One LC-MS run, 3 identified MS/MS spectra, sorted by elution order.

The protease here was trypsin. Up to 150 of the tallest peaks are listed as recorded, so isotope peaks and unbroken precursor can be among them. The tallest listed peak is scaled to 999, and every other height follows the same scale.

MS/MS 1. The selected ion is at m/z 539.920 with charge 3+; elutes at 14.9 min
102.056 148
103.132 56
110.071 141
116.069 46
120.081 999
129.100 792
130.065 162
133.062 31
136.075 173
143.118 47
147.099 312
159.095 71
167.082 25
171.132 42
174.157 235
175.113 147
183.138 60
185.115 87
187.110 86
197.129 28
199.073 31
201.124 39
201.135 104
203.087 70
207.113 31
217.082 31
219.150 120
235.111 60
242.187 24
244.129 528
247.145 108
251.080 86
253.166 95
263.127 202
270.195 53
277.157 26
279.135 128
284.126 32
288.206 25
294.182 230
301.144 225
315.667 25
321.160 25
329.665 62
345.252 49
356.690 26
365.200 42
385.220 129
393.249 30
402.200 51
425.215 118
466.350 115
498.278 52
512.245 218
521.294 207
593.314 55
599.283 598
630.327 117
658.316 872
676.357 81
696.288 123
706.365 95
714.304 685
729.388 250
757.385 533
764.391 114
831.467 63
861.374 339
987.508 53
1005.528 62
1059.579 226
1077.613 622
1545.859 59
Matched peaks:
* 425.215 = y3 +YSR
* 512.245 = y4 +S
* 599.283 = y5 +S
* 714.304 = y6 +D
* 861.374 = y7 +F
* 270.195 = b2 +LR
* 385.220 = b3 +D
* 658.316 = b6 +SGE
* 329.665 = b6 2+
* 757.385 = b7 +V
* 696.288 = y6-H2O
* 253.166 = b2-NH3
* 729.388 = a7
* 219.150 = internal VF-CO
* 247.145 = internal VF
* 102.056 = imm. E
* 120.081 = imm. F
* 136.075 = imm. Y
Possible identities:
1) LRDSGEVFDSSYSR	99%

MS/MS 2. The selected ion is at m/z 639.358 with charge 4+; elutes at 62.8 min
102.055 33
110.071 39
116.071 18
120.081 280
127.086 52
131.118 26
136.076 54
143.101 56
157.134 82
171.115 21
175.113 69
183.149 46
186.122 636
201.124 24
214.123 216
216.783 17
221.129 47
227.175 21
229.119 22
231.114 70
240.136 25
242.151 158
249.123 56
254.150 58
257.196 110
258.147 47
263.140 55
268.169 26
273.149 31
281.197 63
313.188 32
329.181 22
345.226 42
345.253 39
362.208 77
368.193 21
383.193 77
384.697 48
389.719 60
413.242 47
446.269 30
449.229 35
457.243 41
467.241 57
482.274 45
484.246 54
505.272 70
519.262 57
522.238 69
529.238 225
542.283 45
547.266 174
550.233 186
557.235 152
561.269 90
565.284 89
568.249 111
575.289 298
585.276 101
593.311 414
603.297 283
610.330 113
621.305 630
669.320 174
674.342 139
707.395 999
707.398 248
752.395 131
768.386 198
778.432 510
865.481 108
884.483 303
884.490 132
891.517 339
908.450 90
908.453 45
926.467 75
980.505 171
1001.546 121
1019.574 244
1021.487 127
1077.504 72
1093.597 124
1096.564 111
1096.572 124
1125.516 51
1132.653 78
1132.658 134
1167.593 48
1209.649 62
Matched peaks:
* 345.226 = y3 +LGR
* 707.395 = y7
* 778.432 = y8 +A
* 389.719 = y8 2+
* 891.517 = y9 +L
* 1019.574 = y10 +Q
* 1132.658 = y11 +L
* 368.193 = b4
* 768.386 = b8
* 593.311 = y6-NH3
* 186.122 = a2
* 240.136 = internal VAS-H2O
* 254.150 = internal VPG
* 258.147 = internal VAS
* 313.188 = internal QLA
* 329.181 = internal ASLG
* 383.193 = internal PGVE
* 102.055 = imm. E
* 110.071 = imm. H
Possible identities:
1) NVPGVETANVASLGLLQLAPGAHLGR	90%

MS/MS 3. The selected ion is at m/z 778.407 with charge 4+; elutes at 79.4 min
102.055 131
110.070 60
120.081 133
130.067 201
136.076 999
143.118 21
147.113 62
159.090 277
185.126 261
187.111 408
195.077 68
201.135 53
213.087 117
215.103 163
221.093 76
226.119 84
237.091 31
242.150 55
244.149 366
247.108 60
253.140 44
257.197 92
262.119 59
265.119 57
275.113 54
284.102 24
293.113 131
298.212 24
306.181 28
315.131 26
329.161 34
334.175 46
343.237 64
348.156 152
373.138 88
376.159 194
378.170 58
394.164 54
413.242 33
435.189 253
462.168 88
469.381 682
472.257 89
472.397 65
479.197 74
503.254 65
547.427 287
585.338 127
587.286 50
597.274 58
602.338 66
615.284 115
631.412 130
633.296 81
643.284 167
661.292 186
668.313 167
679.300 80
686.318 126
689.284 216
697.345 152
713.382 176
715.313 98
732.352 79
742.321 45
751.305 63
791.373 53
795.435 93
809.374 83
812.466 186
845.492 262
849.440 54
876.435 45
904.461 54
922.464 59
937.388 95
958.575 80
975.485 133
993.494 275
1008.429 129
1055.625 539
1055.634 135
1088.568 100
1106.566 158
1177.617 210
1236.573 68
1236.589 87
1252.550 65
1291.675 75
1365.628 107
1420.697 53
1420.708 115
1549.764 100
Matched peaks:
* 147.113 = y1 +K
* 343.237 = y3 +VP
* 845.492 = y7
* 958.575 = y8 +I
* 1055.625 = y9 +P
* 876.435 = y23 3+
* 185.126 = b2 +AI
* 298.212 = b3 +L
* 413.242 = b4 +D
* 849.440 = b8
* 993.494 = b10 +GS
* 1106.566 = b11 +L
* 1177.617 = b12 +A
* 1291.675 = b13 +N
* 1420.708 = b14 +E
* 1549.764 = b15 +E
* 975.485 = b10-H2O
* 1088.568 = b11-H2O
* 315.131 = internal ANE
* 373.138 = internal NEE
* 394.164 = internal YET
* 472.257 = internal PIFN
* 585.338 = internal PIFNL
* 102.055 = imm. E
* 110.070 = imm. H
* 120.081 = imm. F
* 136.076 = imm. Y
Possible identities:
1) AILDAIHDGSLANEEYETLPIFNLQVPK	98%